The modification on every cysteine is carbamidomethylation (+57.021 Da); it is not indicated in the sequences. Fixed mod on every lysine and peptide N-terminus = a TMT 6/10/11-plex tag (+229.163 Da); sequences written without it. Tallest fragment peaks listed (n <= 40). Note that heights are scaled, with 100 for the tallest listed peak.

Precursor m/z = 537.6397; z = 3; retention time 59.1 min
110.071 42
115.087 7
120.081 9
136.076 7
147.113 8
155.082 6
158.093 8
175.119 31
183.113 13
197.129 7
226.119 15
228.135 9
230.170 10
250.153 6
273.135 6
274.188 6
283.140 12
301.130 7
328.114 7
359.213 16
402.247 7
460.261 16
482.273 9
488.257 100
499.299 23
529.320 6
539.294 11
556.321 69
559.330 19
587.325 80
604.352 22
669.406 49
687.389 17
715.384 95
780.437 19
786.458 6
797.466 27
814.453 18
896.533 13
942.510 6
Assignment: EEVQVQLGPQVR
Probability: 99%
Could also be: none
Modified residues: only the fixed ones | Molecular formula: C67[13C]4H120N19[15N]O22 | Precursor error: -1.1 ppm | Share of listed intensity explained: 83% | Bonds covered: 11 of 11 | From protein: Small ribosomal subunit protein uS11A (RpS14a, C0HKA0) | Taxon: Drosophila melanogaster | Stretches of unproven order: none
What each peak is:
y1	175.119
y2	274.188
y3	402.247
y4	499.299
y4^2	250.153
y5	556.321
y6	669.406
y7	797.466
y8	896.533
b1	359.213
b2	488.257
b3	587.325
b4	715.384
b5	814.453
b6	942.510
y1-NH3	158.093
y4-NH3	482.273
y5-NH3	539.294
y7-NH3	780.437
a2	460.261
a3	559.330
a4	687.389
a5	786.458
internal GP	155.082
internal PQ	226.119
internal VQ	228.135
internal GPQ	283.140
whole tag	230.170

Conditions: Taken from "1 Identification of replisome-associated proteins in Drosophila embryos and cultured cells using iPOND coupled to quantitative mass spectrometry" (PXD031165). Sample origin: Drosophila melanogaster. The sample: extract: iPOND streptavidin pull-down of EdU-labelled nascent chromatin; multiplexed conditions: EdU pulse and thymidine chase replicates. Proteins were proteolysed with trypsin. Ions fragmented via HCD.